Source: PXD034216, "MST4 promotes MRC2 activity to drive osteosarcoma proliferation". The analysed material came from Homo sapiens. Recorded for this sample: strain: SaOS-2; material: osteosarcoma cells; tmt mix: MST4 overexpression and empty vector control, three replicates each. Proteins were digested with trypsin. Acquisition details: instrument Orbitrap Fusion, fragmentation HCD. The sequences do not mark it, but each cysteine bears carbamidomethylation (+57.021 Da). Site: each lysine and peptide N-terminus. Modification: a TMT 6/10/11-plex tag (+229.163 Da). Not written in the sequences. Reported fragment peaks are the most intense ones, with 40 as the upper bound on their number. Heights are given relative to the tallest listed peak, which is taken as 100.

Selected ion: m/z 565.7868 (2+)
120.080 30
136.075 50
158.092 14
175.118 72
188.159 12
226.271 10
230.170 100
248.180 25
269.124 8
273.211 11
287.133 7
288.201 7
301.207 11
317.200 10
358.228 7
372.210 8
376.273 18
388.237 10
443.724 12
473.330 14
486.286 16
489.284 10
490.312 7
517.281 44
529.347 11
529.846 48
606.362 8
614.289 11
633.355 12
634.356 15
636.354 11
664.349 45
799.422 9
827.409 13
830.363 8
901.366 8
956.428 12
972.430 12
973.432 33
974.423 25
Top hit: ASEFYER
Conf.: near certain, 99%
Modified residues: only the fixed ones | Theoretical neutral mass: 1129.5607 Da | Precursor mass error: -1.4 ppm | Intensity explained: 57% | Cleavages seen: 6 of 6 | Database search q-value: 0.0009 | Organism: Homo sapiens | Order not shown by the fragments: none
Fragment annotation:
230.17,tag ion
175.12,y1
136.08,imm Y
664.35,b4
517.28,b3
120.08,imm F
158.09,y1-NH3
827.41,b5
636.35,a4
301.21,b1
614.29,y4
273.21,a1
388.24,b2
489.28,a3
830.36,y6
287.13,y2-NH3